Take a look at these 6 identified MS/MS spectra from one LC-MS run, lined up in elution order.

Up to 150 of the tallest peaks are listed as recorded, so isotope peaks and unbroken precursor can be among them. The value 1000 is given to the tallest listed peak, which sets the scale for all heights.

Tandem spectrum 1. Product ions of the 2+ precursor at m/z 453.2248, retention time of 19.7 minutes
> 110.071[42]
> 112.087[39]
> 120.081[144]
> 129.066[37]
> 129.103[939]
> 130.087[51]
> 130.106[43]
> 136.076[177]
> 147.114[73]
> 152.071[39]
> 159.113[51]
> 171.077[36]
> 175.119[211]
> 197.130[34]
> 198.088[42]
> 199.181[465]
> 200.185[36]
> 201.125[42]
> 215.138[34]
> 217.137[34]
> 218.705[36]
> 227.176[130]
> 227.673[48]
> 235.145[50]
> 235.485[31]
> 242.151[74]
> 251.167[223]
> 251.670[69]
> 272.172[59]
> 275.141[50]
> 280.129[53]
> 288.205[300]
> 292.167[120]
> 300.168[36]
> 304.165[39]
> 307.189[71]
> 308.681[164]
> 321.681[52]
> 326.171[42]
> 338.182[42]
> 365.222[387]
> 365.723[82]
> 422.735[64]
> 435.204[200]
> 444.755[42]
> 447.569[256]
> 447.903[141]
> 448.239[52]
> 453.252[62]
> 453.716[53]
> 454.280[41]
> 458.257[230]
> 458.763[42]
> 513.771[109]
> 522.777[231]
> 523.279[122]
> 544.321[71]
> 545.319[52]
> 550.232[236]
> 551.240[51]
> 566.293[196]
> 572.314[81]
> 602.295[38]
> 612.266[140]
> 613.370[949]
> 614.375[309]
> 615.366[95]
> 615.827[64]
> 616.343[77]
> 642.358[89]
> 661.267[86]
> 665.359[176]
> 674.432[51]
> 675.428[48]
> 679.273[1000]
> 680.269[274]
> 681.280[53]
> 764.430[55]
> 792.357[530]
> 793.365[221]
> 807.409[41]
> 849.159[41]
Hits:
1. ILEDMER: 99%
PTMs: none; Chemical formula: C37H64N10O14S; Precursor mass error: +2.9 ppm
Peak annotations: 112.087 -> Imm-R-NH3, 175.119 -> y1, 199.181 -> a2, 200.185 -> a2 iso1, 227.176 -> b2, 304.165 -> y2, 435.204 -> y3, 550.232 -> y4, 551.240 -> y4 iso1, 602.295 -> b5, 661.267 -> y5-H2O, 679.273 -> y5, 792.357 -> y6, 793.365 -> y6 iso1

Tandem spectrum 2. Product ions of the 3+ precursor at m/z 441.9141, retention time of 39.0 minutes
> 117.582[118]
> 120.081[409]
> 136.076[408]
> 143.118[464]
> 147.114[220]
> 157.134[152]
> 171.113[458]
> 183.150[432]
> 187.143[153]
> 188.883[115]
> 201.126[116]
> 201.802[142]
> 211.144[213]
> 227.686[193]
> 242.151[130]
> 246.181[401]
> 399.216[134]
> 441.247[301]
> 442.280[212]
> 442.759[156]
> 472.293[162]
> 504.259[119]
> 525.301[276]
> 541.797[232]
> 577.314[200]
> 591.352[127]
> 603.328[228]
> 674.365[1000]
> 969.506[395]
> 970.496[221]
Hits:
1. VAALGSDLHVDVK: 90%
PTMs: none; Chemical formula: C58H98N16O19; Precursor mass error: +0.8 ppm
Peak annotations: 143.118 -> a2, 147.114 -> y1, 171.113 -> b2, 242.151 -> b3, 246.181 -> y2, 541.797 -> y10++, 577.314 -> y11++, 969.506 -> y9

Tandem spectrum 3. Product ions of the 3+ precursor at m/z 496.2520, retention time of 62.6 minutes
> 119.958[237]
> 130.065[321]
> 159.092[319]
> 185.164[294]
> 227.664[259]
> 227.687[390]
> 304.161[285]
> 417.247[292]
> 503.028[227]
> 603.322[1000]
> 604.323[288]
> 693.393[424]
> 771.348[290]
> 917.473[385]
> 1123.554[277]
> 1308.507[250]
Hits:
1. DGIFHNSIWLER: 90%
PTMs: none; Chemical formula: C68H99N19O19; Precursor mass error: -1.5 ppm
Peak annotations: 159.092 -> Imm-W, 304.161 -> y2, 417.247 -> y3, 603.322 -> y4, 604.323 -> y4 iso1, 771.348 -> b7, 917.473 -> y7

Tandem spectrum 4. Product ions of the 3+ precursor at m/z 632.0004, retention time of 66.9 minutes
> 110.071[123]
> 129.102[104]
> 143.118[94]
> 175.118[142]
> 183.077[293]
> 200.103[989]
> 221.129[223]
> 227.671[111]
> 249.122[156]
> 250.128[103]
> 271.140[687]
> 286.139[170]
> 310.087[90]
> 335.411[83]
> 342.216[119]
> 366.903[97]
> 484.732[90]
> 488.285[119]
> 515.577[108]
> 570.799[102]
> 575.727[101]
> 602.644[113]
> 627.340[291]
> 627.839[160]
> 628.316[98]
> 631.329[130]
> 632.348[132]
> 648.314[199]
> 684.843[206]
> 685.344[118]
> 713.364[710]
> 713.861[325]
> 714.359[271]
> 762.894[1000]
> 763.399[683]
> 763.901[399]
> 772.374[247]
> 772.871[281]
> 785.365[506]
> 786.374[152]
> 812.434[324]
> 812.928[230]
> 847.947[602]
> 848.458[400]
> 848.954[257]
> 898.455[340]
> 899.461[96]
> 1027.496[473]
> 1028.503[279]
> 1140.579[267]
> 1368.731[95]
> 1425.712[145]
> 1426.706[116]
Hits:
1. AQAVVGDLLELHC(+57.02)EALR: 99%
PTMs: carbamidomethylation on C13; Chemical formula: C81H136N24O26S; Precursor mass error: +0.8 ppm
Peak annotations: 110.071 -> Imm-H, 175.118 -> y1, 183.077 -> b2-NH3, 200.103 -> b2, 271.140 -> b3, 286.139 -> internal GDL, 342.216 -> y3-NH3, 488.285 -> y4, 570.799 -> y9++, 627.340 -> y10++, 627.839 -> y10++ iso1, 648.314 -> y5, 684.843 -> y11++, 685.344 -> y11++ iso1, 713.364 -> y12++, 713.861 -> y12++ iso1, 714.359 -> y12++ iso2, 762.894 -> y13++, 763.399 -> y13++ iso1, 763.901 -> y13++ iso2, 785.365 -> y6, 786.374 -> y6 iso1, 812.434 -> y14++, 847.947 -> y15++, 898.455 -> y7, 899.461 -> y7 iso1, 1027.496 -> y8, 1028.503 -> y8 iso1, 1140.579 -> y9, 1425.712 -> y12, 1426.706 -> y12 iso1

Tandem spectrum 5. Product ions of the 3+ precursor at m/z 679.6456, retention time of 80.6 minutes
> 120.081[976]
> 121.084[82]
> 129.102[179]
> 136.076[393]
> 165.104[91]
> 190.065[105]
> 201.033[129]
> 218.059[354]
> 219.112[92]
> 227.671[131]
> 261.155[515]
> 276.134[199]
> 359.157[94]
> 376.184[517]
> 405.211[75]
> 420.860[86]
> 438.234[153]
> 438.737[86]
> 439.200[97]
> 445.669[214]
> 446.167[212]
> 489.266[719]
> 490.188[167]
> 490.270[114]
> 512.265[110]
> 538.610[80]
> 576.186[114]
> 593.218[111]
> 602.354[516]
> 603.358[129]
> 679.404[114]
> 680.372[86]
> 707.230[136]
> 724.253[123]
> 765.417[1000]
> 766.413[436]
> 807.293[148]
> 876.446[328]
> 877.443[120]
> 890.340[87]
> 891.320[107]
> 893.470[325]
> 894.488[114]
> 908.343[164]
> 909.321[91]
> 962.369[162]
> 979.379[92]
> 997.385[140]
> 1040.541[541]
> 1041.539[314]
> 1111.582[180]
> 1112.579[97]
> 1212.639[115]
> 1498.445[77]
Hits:
1. GC(+57.02)NGGFMTTAFQYIIDNK: 99%
PTMs: carbamidomethylation on C2; Chemical formula: C89H133N23O28S2; Precursor mass error: +0.9 ppm
Peak annotations: 120.081 -> Imm-F, 121.084 -> Imm-F iso1, 129.102 -> y1-H2O, 136.076 -> Imm-Y, 190.065 -> a2, 218.059 -> b2, 219.112 -> internal AF, 261.155 -> y2, 276.134 -> internal FQ, 359.157 -> y3-NH3, 376.184 -> y3, 405.211 -> internal QYI, 438.234 -> y7-H2O++, 438.737 -> y7-H2O++ iso1, 439.200 -> internal FQY, 489.266 -> y4, 490.270 -> y4 iso1, 512.265 -> y8-NH3++, 576.186 -> b6-NH3, 593.218 -> b6, 602.354 -> y5, 603.358 -> y5 iso1, 707.230 -> b7-NH3, 724.253 -> b7, 765.417 -> y6, 807.293 -> b8-H2O, 876.446 -> y7-NH3, 877.443 -> y7-NH3 iso1, 893.470 -> y7, 908.343 -> b9-H2O, 909.321 -> b9-NH3, 979.379 -> b10-H2O, 997.385 -> b10, 1040.541 -> y8, 1041.539 -> y8 iso1, 1111.582 -> y9, 1112.579 -> y9 iso1, 1212.639 -> y10

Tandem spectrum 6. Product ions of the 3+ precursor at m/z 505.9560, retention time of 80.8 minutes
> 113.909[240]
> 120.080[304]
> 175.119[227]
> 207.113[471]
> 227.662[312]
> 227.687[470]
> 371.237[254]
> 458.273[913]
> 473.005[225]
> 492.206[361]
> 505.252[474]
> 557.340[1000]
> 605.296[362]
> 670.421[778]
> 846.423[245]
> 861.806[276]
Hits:
1. SFQEILQIVSPVR: 99%
PTMs: none; Chemical formula: C69H114N18O20; Precursor mass error: +0.3 ppm
Peak annotations: 120.080 -> Imm-F, 175.119 -> y1, 207.113 -> a2, 371.237 -> y3, 458.273 -> y4, 492.206 -> b4, 557.340 -> y5, 605.296 -> b5, 670.421 -> y6, 846.423 -> b7

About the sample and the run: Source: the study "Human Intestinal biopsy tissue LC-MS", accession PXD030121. Sample from Homo sapiens. Proteomic analysis of colon biopsy tissue from ulcerative colitis patients, comparing responders and non-responders to infliximab, and severe versus mild disease without infliximab history. The aim is to identify candidate drug targets and predictors of non-response to infliximab. Sample details: material: colon biopsy tissue; clinical group: severe ulcerative colitis; treatment: none (no infliximab history). Enzymatic digestion was performed using trypsin. Data were collected with HCD fragmentation on Orbitrap Exploris 480.